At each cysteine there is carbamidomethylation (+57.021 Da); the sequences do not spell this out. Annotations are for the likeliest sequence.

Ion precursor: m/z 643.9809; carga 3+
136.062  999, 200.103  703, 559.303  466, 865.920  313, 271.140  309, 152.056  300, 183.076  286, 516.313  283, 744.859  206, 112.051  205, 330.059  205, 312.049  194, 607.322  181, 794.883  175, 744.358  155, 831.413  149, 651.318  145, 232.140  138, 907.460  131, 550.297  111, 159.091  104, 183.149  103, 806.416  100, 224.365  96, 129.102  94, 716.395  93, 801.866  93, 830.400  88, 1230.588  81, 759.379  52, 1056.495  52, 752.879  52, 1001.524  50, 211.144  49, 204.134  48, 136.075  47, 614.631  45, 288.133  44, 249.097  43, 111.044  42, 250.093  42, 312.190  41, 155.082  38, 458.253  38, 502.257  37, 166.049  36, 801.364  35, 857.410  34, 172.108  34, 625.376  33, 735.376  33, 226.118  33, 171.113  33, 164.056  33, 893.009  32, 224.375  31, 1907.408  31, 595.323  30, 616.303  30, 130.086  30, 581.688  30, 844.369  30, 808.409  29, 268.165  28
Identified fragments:
204.134	y2
516.313	y5
716.395	y7
831.413	y8
1001.524	y10
1230.588	y12
651.318	y13++
744.358	y14++
794.883	y15++
830.400	y16++
865.920	y17++
200.103	b2
271.140	b3
129.102	y1-H2O
130.086	y1-NH3
857.410	y17-NH3++
183.076	b2-NH3
172.108	a2
159.091	imm. W
744.859	y14++ 13C
Matches:
1. AQAATWANDGLDAEPSKGK (0.99)
PTMs: none; Molecular formula: C82H128N24O30; Calculated mass: 1928.9228 Da; Precursor mass error: -1.0 ppm; Matched intensity: 43%; Backbone bonds with an ion: 11 of 18; From protein: Probable RNA-binding protein 19 (RBM19, Q9Y4C8); Residues: 144-162; Observed mass: 1928.921 Da

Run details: Taxonomy: Homo sapiens. Experimental condition: strain: K562; material: nuclei; treatment: UV crosslinking; dose: 0.4 J/cm2 UVC; extract: serial poly(A) RNA interactome capture; method: nanoLC-MS/MS Q Exactive Plus, data-dependent; fraction: unfractionated. Cleavage enzyme: trypsin. Fragmentation was carried out by HCD.